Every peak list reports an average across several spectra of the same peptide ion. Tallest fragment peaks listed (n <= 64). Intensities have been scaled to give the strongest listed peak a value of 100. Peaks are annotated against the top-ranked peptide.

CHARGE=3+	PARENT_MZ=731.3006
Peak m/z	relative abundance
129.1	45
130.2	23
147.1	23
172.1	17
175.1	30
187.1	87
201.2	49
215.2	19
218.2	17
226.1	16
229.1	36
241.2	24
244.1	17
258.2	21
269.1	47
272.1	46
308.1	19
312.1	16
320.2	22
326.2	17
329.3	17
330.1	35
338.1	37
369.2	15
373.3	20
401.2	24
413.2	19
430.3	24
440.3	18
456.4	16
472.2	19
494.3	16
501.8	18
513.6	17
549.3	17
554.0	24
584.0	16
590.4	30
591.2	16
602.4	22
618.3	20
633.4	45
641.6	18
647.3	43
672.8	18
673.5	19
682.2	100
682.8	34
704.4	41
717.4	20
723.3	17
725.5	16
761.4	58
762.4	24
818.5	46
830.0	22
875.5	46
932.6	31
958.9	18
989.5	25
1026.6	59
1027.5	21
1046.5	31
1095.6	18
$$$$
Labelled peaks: 175.1 is y1; 187.1 is a2; 215.2 is b2; 272.1 is y2; 312.1 is b3-H2O; 330.1 is b3; 401.2 is b4; 472.2 is b5; 590.4 is y5; 602.4 is b14^2; 647.3 is y6; 672.8 is y17-H2O^2; 682.2 is y17^2; 704.4 is y7; 717.4 is y18^2; 725.5 is parent-H2O^3; 761.4 is y8; 762.4 is y8 iso1; 818.5 is y9; 875.5 is y10; 989.5 is y12; 1046.5 is y13
Likeliest peptide: DVDAAGDDAGGSDGGGGGGGGGNFPR [high, 99%]
Molecular formula: C85H126N30O39
Monoisotopic mass: 2190.8798 Da
Share of listed intensity explained: 44%
Bond coverage: 16 of 25
Order not shown by the fragments: D1-V2, G6-D8, G10-D13, G22-F24

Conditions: Sample from Zea mays. How were the ions fragmented? By HCD. Low-resolution MS/MS; allow 0.5 m/z on fragment masses.